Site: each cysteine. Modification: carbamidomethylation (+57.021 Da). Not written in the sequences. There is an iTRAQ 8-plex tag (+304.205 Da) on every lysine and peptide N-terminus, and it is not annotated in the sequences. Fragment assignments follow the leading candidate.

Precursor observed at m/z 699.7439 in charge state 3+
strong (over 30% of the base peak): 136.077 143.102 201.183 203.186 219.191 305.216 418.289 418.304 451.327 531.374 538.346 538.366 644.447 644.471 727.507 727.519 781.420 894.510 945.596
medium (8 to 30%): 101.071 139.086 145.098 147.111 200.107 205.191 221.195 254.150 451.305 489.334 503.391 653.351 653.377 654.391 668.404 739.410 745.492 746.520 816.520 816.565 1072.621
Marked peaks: 451.327 y1 | 538.346 y2 | 653.377 y3 | 781.420 y4 | 894.510 y5 | 418.304 b1 | 531.374 b2 | 644.471 b3 | 816.565 b5 | 727.507 b4-H2O | 503.391 a2 | 101.071 immonium Q
Peptide matches:
1. LLLTAQQMLQDSK: 99%
Modified residues: only the fixed ones
Calculated mass: 2096.2125 Da
Precursor error: -1.2 ppm
Explained intensity: 40%
Protein: protein kinase C (PKN1, A0ABI8ARP6)
Location: 286-298
Protein's organism: Felis catus
Precursor neutral mass: 2096.210 Da
Order taken from the database: T4-A5, Q6-M8

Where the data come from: Source species: Felis catus. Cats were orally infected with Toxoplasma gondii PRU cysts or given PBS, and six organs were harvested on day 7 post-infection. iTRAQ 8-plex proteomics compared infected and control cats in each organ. Conditions of this sample: time: 7 days post-infection. The digesting enzyme was trypsin. Instrument | TripleTOF 5600.